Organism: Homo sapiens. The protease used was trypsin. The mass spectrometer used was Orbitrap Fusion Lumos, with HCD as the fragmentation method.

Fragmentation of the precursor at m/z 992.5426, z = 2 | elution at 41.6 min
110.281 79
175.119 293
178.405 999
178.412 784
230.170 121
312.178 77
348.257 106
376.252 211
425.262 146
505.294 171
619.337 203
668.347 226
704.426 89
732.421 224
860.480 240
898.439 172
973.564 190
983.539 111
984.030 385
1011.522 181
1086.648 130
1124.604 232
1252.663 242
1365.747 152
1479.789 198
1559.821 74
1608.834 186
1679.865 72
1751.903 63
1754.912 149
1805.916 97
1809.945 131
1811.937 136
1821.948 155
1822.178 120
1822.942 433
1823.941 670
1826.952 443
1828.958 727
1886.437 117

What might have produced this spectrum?
  [TMTpro]-AENLQLLTENELHR (0.99)

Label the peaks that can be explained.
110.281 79 none
175.119 293 y1
178.405 999 none
178.412 784 none
230.170 121 none
312.178 77 y2
348.257 106 a1
376.252 211 b1
425.262 146 y3
505.294 171 b2
619.337 203 b3
668.347 226 y5
704.426 89 a4
732.421 224 b4
860.480 240 b5
898.439 172 y7
973.564 190 b6
983.539 111 prec-18^2
984.030 385 prec-17^2
1011.522 181 y8
1086.648 130 b7
1124.604 232 y9
1252.663 242 y10
1365.747 152 y11
1479.789 198 y12
1559.821 74 b11
1608.834 186 y13
1679.865 72 none
1751.903 63 none
1754.912 149 none
1805.916 97 none
1809.945 131 none
1811.937 136 none
1821.948 155 none
1822.178 120 none
1822.942 433 none
1823.941 670 none
1826.952 443 none
1828.958 727 none
1886.437 117 none

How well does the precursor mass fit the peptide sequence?
The m/z calculates to 992.5428, so the error is -0.2 ppm.

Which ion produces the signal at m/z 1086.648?
Ion: b7. m/z: 1086.648. Corresponds to the first 7 residues (AENLQLL), charge 1+.